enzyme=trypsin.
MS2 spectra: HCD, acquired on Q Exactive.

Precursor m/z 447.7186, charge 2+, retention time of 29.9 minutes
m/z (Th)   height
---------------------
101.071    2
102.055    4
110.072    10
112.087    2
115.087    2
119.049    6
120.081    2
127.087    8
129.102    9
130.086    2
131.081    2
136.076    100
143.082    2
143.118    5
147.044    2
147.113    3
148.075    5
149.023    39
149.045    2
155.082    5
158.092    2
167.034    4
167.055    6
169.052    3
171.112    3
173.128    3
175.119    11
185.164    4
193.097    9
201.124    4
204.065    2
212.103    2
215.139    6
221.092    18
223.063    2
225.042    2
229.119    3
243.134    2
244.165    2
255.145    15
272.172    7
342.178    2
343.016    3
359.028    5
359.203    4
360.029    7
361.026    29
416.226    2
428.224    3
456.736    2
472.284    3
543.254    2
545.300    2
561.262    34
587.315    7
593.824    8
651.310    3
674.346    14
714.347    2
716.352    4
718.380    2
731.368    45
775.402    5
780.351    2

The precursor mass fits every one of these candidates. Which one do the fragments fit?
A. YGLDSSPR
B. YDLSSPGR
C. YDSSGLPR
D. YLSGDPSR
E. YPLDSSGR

Answer: A

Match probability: 99%
Fragment assignments:
  175.119 y1
  272.172 y2
  359.203 y3
  561.262 y5
  674.346 y6
  731.368 y7
  221.092 b2
  158.092 y1-NH3
  255.145 y2-NH3
  342.178 y3-NH3
  428.224 y4-H2O
  543.254 y5-H2O
  714.347 y7-NH3
  193.097 a2
  143.118 int(GL-CO)
  171.112 int(GL)
  201.124 int(LD-CO)
  229.119 int(LD)
  112.087 R-NH3 immonium
  136.076 Y immonium